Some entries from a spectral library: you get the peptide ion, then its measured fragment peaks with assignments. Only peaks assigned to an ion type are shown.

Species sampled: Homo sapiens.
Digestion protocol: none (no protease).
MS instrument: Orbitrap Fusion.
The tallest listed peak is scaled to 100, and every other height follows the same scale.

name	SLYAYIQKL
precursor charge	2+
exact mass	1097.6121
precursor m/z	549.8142
m/z	Relative (%)	assignment
84.044	8	imm Q-NH3
84.081	9	imm K-NH3
86.097	94	imm L/I
101.072	8	imm Q
132.103	21	y1
136.077	80	imm Y
173.130	81	a2
201.125	34	b2
235.109	9	internal YA
249.161	19	internal LY-CO
260.198	14	y2
277.157	8	internal LY
364.190	14	b3
370.247	7	y3-H2O
388.258	11	y3
501.344	10	y4
664.410	30	y5
735.448	23	y6
839.440	14	b7
898.510	100	y7
Est. probability: 0.99